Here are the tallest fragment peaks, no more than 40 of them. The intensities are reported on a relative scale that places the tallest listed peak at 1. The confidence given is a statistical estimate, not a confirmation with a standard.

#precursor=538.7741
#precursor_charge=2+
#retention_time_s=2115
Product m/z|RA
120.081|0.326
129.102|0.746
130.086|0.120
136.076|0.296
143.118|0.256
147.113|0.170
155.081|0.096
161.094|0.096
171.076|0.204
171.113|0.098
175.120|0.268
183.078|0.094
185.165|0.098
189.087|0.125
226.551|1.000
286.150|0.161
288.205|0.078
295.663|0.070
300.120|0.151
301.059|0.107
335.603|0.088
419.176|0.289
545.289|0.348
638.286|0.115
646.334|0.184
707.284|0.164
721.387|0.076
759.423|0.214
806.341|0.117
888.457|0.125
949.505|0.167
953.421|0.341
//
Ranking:
- STELTPC[+57.0215]LR	99%
Formula: C44H77N13O16S
Monoisotopic mass: 1075.5332 Da
Precursor mass error: +0.4 ppm
Explained intensity: 26%
Backbone bonds with an ion: 6 of 8
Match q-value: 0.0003
Protein: Beta-xylosidase C-terminal Concanavalin A-like domain-containing protein (FOMPIDRAFT_39174, S8EK48)
Protein positions: 465-473
Neutral mass: 1075.534 Da
What each peak is:
| m/z | ion |
|---|---|
| 161.094 | a2 |
| 171.076 | b2-H2O |
| 175.120 | y1 |
| 189.087 | b2 |
| 288.205 | y2 |
| 300.120 | b3-H2O |
| 545.289 | y4 |
| 646.334 | y5 |
| 759.423 | y6 |
| 888.457 | y7 |

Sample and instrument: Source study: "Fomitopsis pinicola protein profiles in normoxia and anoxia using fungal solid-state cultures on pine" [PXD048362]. The sample comes from Fomitopsis pinicola. Enzymatic digestion was performed using trypsin. What were the spectra measured on? Orbitrap Exploris 480.